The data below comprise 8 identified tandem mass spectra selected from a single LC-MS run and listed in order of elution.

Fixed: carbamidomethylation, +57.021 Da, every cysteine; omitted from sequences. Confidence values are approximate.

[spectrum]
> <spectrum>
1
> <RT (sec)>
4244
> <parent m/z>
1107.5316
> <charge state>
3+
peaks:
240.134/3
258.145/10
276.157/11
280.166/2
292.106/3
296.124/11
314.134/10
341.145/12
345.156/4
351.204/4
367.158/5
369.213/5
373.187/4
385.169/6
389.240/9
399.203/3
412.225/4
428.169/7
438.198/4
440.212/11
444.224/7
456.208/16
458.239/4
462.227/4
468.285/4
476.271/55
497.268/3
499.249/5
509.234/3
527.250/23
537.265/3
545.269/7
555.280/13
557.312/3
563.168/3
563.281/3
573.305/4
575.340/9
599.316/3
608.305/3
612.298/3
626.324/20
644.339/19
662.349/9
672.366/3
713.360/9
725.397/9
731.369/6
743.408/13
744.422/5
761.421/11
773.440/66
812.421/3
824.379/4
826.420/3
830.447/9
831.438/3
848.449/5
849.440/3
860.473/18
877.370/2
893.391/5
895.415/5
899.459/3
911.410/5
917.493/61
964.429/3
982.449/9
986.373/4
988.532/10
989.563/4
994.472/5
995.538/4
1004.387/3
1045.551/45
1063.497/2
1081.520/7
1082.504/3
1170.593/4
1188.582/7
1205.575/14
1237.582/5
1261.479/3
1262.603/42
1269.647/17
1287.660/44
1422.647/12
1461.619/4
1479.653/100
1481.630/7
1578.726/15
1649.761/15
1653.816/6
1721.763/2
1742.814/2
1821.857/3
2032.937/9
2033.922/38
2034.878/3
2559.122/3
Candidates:
1. FGASVTVVSPQDVPDTAAVGCGCGAGSPTVSIEK: firm, 99%
Elemental formula: C140H226N38O51S2 | Order not fixed by the main ion series: F1-T6, P10-D12, P14-D15, T16-A17, P28-T29, E33-K34
Peaks accounted for: 1479.653 = y15; 773.440 = y7; 917.493 = y9; 476.271 = y4; 1045.551 = y11; 1287.660 = b13; 1262.603 = y13; 2033.922 = y21; 644.339 = b7-H2O; 860.473 = y8; 1269.647 = b13-H2O; 456.208 = internal-PDTAA; 1578.726 = y16; 1649.761 = y17; 1205.575 = y12; 743.408 = b8-H2O; 555.280 = internal-PDTAAV; 341.145 = internal-PQD; 1422.647 = y14; 440.212 = internal-PQDV; 296.124 = internal-PDT-H2O; 276.157 = y2; 761.421 = b8; 988.532 = y10; 258.145 = y2-H2O; 314.134 = internal-PDT; 575.340 = y5; 830.447 = b9-H2O; 662.349 = b7; 389.240 = y3; 545.269 = b6-H2O; 1188.582 = b12; 444.224 = b5-H2O; 1653.816 = b17-H2O; 385.169 = internal-PDTA; 848.449 = b9; 345.156 = b4-H2O; 537.265 = internal-PQDVP; 1821.857 = y19; 563.281 = b6

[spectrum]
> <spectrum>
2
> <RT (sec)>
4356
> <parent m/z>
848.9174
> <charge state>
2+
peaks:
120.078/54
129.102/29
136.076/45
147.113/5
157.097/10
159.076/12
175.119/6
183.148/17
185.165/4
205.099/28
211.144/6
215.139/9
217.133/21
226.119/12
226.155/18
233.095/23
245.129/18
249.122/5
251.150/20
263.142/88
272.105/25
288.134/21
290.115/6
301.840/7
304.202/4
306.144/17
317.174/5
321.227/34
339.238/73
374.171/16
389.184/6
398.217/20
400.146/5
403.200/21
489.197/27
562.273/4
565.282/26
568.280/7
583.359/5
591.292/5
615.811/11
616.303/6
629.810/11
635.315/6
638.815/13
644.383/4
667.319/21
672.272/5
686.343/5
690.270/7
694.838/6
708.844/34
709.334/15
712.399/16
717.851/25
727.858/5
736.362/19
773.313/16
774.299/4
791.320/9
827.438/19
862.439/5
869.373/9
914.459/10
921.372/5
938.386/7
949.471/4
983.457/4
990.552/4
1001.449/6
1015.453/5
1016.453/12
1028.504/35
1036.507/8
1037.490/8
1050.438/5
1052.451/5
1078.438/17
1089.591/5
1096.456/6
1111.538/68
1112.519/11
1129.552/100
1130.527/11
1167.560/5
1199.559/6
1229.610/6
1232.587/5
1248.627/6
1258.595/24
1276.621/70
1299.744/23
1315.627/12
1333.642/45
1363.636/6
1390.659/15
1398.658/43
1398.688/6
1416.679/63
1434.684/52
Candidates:
1. KPIPFEDSNTFGTML: firm, 99%
Elemental formula: C77H117N17O24S | Order not fixed by the main ion series: K1-P2, P4-F5, M14-L15
Peaks accounted for: 1129.552 = b10; 263.142 = y2; 339.238 = b3; 1276.621 = b11; 1111.538 = b10-H2O; 1416.679 = b13-H2O; 1434.684 = b13; 1333.642 = b12; 1028.504 = b9; 708.844 = b13-H2O^2; 321.227 = b3-H2O; 205.099 = internal-FG; 489.197 = internal-PFED; 565.282 = b10^2; 272.105 = internal-GTM-H2O; 717.851 = b13^2; 1258.595 = b11-H2O; 233.095 = internal-TM; 667.319 = b12^2; 403.200 = y4-H2O; 217.133 = internal-PF-CO; 288.134 = internal-TFG-H2O; 827.438 = b7; 245.129 = internal-PF; 226.155 = b2; 183.148 = internal-PI-CO; 306.144 = internal-TFG; 712.399 = b6; 374.171 = internal-PFE; 709.334 = b13-NH3^2; 638.815 = b11^2; 1315.627 = b12-H2O; 159.076 = internal-GT; 1112.519 = b10-NH3; 629.810 = b11-H2O^2; 914.459 = b8; 690.270 = internal-PFEDSN; 568.280 = y5; 1248.627 = a11; 1096.456 = y10-H2O; 290.115 = internal-GTM; 211.144 = internal-PI; 583.359 = b5; 249.122 = internal-TF

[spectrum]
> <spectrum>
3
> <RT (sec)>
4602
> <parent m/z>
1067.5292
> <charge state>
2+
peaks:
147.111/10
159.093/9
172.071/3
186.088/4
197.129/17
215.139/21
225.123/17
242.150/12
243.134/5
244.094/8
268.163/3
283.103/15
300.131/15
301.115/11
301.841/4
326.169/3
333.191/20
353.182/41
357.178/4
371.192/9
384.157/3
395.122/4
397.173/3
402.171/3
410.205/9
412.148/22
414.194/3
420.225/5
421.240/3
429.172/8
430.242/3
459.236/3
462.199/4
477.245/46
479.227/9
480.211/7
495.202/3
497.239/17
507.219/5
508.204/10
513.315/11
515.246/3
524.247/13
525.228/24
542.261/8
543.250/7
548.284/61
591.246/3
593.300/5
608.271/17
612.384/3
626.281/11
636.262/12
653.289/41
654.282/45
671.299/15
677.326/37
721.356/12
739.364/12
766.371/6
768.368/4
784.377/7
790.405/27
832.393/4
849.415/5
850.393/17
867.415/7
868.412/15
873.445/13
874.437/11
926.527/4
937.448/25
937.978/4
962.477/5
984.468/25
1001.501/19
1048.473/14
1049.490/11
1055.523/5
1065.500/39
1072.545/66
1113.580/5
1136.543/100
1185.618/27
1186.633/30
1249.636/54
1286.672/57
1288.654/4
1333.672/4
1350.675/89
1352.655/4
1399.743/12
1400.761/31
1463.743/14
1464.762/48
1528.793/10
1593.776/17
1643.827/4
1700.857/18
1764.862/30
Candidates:
1. ELQGNELTLAQM[Oxidation]LEAGSWK: firm, 99%
Elemental formula: C92H148N24O32S | Order not fixed by the main ion series: E1-L2, G4-N5
Peaks accounted for: 1136.543 = y10; 1350.675 = y12; 1072.545 = y10-CH4SO; 548.284 = y5; 1286.672 = y12-CH4SO; 1249.636 = y11; 477.245 = y4; 654.282 = b6-NH3; 353.182 = b3-H2O; 653.289 = b6-H2O; 1065.500 = y9; 677.326 = y6; 790.405 = y7; 1185.618 = y11-CH4SO; 937.448 = y8; 525.228 = b5-NH3; 215.139 = a2; 333.191 = y2; 1001.501 = y9-CH4SO; 225.123 = b2-H2O; 283.103 = internal-GNE-H2O; 671.299 = b6; 868.412 = b8-NH3; 300.131 = internal-QGN; 1048.473 = y9-NH3; 1463.743 = y13; 873.445 = y16-H2O^2; 524.247 = b5-H2O; 242.150 = internal-LQ; 301.115 = internal-GNE; 1528.793 = y14-CH4SO; 147.111 = y1; 159.093 = imm(W); 371.192 = b3; 410.205 = b4-H2O; 429.172 = internal-QGNE; 542.261 = b5; 244.094 = internal-NE; 867.415 = b8-H2O; 784.377 = b7; 766.371 = b7-H2O; 420.225 = y3; 243.134 = b2; 357.178 = internal-NEL; 186.088 = internal-QG; 459.236 = y4-H2O; 172.071 = internal-GN

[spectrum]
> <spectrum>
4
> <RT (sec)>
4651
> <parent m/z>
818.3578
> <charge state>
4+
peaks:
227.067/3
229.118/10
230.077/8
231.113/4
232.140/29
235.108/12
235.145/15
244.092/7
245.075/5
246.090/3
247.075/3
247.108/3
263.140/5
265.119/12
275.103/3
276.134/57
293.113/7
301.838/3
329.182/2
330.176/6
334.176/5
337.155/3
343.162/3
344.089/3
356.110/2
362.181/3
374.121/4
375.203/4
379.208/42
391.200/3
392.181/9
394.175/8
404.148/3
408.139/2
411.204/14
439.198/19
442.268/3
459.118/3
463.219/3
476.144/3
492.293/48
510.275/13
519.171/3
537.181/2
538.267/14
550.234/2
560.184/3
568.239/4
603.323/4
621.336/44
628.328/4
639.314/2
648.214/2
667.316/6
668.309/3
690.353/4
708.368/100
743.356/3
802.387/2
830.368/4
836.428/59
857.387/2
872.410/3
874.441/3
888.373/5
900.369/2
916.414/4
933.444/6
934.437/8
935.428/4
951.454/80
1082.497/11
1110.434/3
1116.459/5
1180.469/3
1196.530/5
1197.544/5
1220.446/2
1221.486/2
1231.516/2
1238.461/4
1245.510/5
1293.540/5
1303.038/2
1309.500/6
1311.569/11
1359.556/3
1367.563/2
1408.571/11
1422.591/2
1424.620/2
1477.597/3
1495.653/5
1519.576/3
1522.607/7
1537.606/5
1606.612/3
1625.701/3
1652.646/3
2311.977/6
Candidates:
1. GFAYVEYEDEEDAKEAIDNMDQSELFGR: firm, 99%
Elemental formula: C141H204N34O54S | Order not fixed by the main ion series: G1-A3, D9-E15, A16-I17, G27-R28
Peaks accounted for: 708.368 = y6; 951.454 = y8; 836.428 = y7; 276.134 = b3; 492.293 = y4; 621.336 = y5; 379.208 = y3; 232.140 = y2; 439.198 = b4; 235.145 = internal-YV-CO; 411.204 = a4; 538.267 = b5; 510.275 = a5; 265.119 = internal-EY-CO; 235.108 = internal-AY; 1082.497 = y9; 1311.569 = y11; 229.118 = internal-VE; 392.181 = internal-YVE; 934.437 = y8-NH3; 230.077 = internal-DN; 244.092 = internal-DQ; 293.113 = internal-EY; 667.316 = b6; 933.444 = y8-H2O; 2311.977 = y20; 1293.540 = y11-H2O; 245.075 = internal-ED; 1197.544 = y10 iso1; 263.140 = internal-YV; 1196.530 = y10; 888.373 = b15^2; 334.176 = internal-AYV; 690.353 = y6-H2O; 830.368 = b7; 374.121 = internal-EDE; 603.323 = y5-H2O; 476.144 = internal-DNMD; 246.090 = internal-NM; 362.181 = y3-NH3; 247.075 = internal-MD; 275.103 = internal-EY-H2O; 227.067 = internal-ED-H2O; 343.162 = internal-IDN; 463.219 = internal-AYVE; 442.268 = internal-KEAI; 408.139 = internal-YED; 356.110 = internal-EDE-H2O; 329.182 = internal-AKE; 639.314 = a6; 537.181 = internal-EYED

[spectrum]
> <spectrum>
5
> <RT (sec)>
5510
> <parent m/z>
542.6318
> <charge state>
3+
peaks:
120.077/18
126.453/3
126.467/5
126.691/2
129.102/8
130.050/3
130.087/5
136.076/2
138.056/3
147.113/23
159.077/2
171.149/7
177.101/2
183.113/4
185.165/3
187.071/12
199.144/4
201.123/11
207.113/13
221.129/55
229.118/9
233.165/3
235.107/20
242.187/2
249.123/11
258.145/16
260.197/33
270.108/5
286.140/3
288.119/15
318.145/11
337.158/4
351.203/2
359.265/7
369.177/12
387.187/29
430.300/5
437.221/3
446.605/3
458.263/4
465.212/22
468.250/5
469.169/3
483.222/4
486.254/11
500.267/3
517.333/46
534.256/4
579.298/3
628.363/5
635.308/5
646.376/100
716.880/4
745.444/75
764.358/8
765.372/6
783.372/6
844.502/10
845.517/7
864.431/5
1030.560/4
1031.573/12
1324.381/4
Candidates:
1. TFSFIGEVVESAVIK: firm, 99%
Elemental formula: C76H120N16O23 | Order not fixed by the main ion series: T1-F2, S3-F4, I5-V8
Peaks accounted for: 646.376 = y6; 745.444 = y7; 221.129 = a2; 517.333 = y5; 260.197 = y2; 387.187 = internal-VESA; 147.113 = y1; 465.212 = b4-H2O; 235.107 = internal-FS; 258.145 = internal-SAV; 288.119 = internal-ESA; 207.113 = internal-FS-CO; 187.071 = internal-GE; 318.145 = b3-H2O; 249.123 = b2; 201.123 = internal-EV-CO; 229.118 = internal-EV; 129.102 = y1-H2O; 764.358 = b7-H2O; 359.265 = y3; 171.149 = internal-VV-CO; 430.300 = y4; 130.087 = y1-NH3; 628.363 = y6-H2O; 270.108 = internal-ESA-H2O; 199.144 = internal-VV; 483.222 = b4; 286.140 = internal-GEV; 242.187 = y2-H2O; 159.077 = internal-SA

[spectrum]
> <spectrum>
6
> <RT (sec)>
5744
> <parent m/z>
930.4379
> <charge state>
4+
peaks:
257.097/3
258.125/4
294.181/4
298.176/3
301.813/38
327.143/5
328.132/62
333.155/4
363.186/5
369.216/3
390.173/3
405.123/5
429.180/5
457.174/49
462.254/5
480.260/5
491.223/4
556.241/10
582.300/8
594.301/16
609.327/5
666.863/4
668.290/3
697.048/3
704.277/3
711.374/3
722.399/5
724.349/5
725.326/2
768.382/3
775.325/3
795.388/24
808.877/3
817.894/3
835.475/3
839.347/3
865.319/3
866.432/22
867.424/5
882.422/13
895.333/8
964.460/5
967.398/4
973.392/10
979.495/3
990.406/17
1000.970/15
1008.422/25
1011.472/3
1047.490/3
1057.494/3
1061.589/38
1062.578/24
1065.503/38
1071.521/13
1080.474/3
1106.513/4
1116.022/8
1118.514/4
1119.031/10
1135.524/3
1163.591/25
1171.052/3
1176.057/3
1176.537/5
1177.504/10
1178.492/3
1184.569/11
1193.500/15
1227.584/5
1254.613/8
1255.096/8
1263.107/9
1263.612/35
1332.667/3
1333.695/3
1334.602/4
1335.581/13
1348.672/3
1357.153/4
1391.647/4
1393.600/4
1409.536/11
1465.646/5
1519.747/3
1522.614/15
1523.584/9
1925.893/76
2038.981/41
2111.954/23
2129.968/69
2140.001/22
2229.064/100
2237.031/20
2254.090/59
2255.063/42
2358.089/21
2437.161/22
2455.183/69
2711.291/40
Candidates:
1. FANGTSSDDLWASINTIYEDADRDPELKNWFK: firm, 99%
Elemental formula: C166H240N42O56 | Order not fixed by the main ion series: F1-N3, S6-D9, S13-I14, Y18-D22, R23-D24, P25-E26, F31-K32
Peaks accounted for: 1925.893 = y15; 2254.090 = y18; 2038.981 = y16; 2711.291 = y22; 1061.589 = y8; 1008.422 = b10; 2437.161 = y20-NH3; 2140.001 = y17; 2237.031 = y18-NH3; 990.406 = b10-H2O; 594.301 = y4; 1119.031 = y18-NH3^2; 1263.107 = y21^2; 1254.613 = y21-NH3^2; 895.333 = b9; 480.260 = y3; 722.399 = y5; 405.123 = internal-SSDD; 1465.646 = b14; 1227.584 = y20^2; 333.155 = b3; 491.223 = b5; 294.181 = y2; 666.863 = y10^2; 1011.472 = y16-NH3^2; 835.475 = y6; 390.173 = b4; 808.877 = y13-NH3^2

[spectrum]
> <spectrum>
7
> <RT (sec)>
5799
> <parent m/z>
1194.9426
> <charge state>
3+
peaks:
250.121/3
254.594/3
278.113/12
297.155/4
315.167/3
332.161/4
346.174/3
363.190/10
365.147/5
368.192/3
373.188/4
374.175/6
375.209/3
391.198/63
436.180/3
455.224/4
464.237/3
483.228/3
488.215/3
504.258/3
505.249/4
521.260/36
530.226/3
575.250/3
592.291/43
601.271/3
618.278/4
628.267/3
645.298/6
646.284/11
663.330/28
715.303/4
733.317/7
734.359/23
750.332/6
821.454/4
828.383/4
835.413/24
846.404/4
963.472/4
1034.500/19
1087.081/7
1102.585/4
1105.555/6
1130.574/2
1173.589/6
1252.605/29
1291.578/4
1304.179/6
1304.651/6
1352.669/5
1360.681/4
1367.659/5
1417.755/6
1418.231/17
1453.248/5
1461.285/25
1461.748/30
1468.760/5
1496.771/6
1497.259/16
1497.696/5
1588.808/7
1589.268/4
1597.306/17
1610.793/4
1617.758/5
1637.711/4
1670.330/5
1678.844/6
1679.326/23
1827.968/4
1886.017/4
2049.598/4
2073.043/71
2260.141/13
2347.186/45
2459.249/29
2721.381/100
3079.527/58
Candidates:
1. NLYNSASINFLSSVPRPLLEDFAAQTAAAGTSEK: firm, 98%
Elemental formula: C158H248N42O53 | Order not fixed by the main ion series: N1-Y3, S5-S7, N9-F10, S12-V14, P15-E20, S32-K34
Peaks accounted for: 2073.043 = y20; 391.198 = b3; 592.291 = y6; 521.260 = y5; 2459.249 = y24; 1252.605 = y13; 663.330 = y7; 835.413 = y9; 734.359 = y8; 1034.500 = y11; 278.113 = internal-YN; 646.284 = b6-NH3; 363.190 = y3; 733.317 = b7-NH3; 374.175 = b3-NH3; 1105.555 = y12; 1173.589 = y23^2; 645.298 = b6-H2O; 750.332 = b7; 1367.659 = y14; 365.147 = internal-YNS; 505.249 = b4; 373.188 = b3-H2O; 1610.793 = b31^2; 1360.681 = y26^2; 963.472 = y10; 846.404 = b8-NH3; 297.155 = internal-SIN-H2O; 464.237 = y4; 488.215 = b4-NH3; 315.167 = internal-SIN; 436.180 = internal-YNSA; 575.250 = b5-NH3

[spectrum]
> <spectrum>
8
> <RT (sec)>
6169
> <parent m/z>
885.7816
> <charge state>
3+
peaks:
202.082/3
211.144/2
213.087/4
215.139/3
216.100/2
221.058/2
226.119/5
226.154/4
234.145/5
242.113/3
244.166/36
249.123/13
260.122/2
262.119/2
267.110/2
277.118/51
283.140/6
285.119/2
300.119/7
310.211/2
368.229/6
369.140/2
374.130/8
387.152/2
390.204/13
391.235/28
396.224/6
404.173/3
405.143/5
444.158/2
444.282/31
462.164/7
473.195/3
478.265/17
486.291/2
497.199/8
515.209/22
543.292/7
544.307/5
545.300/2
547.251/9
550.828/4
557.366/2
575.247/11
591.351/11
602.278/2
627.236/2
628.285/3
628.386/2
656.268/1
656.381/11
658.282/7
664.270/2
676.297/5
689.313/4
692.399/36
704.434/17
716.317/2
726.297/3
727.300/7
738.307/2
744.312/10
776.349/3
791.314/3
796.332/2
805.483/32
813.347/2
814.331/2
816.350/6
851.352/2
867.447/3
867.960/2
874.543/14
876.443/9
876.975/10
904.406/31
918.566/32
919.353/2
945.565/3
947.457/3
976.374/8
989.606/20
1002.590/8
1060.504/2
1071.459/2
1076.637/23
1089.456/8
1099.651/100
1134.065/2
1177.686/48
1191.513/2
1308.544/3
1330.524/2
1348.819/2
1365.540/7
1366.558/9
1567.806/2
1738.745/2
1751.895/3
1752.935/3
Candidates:
1. NSGDVDGVSYFNTSLPGAGIFLPLSK: good, 90%
Elemental formula: C120H183N29O39 | Order not fixed by the main ion series: N1-S2, G3-D4, D6-V8, S9-L15, G17-A18, G19-I20, P23-L24, S25-K26
Peaks accounted for: 1099.651 = y11; 692.399 = y14-NH3^2; 444.282 = y4; 704.434 = y6; 874.543 = y8; 744.312 = b8; 1002.590 = y10; 374.130 = b4; 543.292 = internal-PGAGIF; 283.140 = internal-PGAG; 396.224 = internal-PGAGI; 234.145 = y2; 226.119 = internal-PGA; 202.082 = b2; 473.195 = b5; 557.366 = y5; 387.152 = internal-GDVD; 716.317 = a8; 627.236 = b7-H2O

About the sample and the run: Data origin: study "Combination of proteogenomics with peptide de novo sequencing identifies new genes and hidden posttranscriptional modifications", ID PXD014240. organism=Sordaria macrospora. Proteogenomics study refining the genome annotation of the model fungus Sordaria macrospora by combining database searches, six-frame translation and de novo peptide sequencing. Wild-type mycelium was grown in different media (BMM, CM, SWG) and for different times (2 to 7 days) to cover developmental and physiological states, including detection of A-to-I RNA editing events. Peptides were generated by digestion with trypsin.